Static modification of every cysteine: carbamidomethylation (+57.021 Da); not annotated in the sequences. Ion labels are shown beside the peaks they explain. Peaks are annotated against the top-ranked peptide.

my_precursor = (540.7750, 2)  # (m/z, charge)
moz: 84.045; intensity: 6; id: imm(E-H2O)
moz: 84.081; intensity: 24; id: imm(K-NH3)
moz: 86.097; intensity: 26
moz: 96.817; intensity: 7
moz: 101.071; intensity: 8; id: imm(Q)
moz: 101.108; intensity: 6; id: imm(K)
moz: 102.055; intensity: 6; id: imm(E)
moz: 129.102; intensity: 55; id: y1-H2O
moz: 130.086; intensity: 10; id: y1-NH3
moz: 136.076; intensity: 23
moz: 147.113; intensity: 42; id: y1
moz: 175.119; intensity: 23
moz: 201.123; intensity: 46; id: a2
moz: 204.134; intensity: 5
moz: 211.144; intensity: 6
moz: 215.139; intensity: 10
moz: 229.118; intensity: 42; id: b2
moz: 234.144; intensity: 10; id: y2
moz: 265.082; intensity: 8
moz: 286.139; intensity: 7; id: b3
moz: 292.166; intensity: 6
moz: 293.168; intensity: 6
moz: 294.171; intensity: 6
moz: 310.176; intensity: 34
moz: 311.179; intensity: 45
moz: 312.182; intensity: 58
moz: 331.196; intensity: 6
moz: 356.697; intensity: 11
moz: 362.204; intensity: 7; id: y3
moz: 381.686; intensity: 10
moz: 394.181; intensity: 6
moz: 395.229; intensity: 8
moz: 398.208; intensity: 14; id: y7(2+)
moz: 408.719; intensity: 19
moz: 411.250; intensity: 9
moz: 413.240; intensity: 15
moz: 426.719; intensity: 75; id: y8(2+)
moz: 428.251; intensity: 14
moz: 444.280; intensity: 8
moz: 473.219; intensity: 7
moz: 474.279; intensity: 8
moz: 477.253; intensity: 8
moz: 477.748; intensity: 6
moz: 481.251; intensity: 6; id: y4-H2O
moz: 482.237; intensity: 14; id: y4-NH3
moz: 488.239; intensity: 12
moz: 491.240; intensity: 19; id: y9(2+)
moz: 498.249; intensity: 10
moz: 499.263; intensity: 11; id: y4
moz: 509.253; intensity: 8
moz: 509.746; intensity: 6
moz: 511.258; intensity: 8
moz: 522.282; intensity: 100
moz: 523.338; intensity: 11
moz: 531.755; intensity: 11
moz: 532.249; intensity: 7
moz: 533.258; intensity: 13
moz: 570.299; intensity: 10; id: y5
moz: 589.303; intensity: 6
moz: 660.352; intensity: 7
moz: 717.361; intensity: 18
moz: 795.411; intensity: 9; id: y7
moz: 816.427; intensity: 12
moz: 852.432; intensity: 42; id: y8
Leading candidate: VEGPQAHQSK (99%)
Modified residues: none
Order taken from the database: P4-Q5

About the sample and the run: Conditions of this sample: organism: Synechococcus; treatment: uninfected. Proteins were cut into peptides with trypsin. Acquisition details: instrument Q Exactive, fragmentation HCD.